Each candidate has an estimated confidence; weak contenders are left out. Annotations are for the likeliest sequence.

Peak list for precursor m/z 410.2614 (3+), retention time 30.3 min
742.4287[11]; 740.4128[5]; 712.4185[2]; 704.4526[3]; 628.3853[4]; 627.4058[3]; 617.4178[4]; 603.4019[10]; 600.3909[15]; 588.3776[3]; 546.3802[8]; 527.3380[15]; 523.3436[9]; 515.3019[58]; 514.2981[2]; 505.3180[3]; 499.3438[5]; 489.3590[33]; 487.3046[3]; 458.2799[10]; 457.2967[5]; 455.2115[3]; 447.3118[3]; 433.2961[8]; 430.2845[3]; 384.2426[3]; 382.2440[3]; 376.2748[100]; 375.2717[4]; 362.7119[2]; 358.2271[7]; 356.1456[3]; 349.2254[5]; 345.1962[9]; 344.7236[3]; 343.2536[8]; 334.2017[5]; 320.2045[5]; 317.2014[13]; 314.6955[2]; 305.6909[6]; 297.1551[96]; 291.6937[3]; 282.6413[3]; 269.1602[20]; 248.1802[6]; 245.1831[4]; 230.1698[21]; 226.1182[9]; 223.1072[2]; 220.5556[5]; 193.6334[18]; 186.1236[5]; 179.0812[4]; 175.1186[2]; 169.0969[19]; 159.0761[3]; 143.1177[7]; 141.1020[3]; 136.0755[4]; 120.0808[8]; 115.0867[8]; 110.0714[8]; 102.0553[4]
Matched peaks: 230.1698 whole tag; 245.1831 y2++; 317.2014 a1; 345.1962 b1; 349.2254 y4-NH3++; 376.2748 y1; 430.2845 a2; 458.2799 b2; 487.3046 a3; 489.3590 y2; 515.3019 b3; 600.3909 y3-NH3; 617.4178 y3; 712.4185 a5; 740.4128 b5
Candidate: (+229.16)-DLGPQLK(+229.16) (high, 99%)
Elemental formula: C50[13C]8H99N11[15N]2O15; Matched intensity: 43%; Bond coverage: 6 of 6; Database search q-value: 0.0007; Measured neutral mass: 1227.762 Da
Likely co-fragmented peptide: (+229.16)-SPLTGGIK(+229.16)/3 at m/z 410.93, with 527.3380 b3; 546.3802 y3; 603.4019 y4; 628.3853 b4; 704.4526 y5; 742.4287 b6

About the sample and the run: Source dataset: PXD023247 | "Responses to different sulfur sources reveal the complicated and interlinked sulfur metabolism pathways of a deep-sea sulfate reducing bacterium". The sample is from Oceanidesulfovibrio marinus. Sample conditions: run type: fraction series; strain: CS1; material: cells. The proteins underwent trypsin digestion. Acquired on Q Exactive Plus with HCD.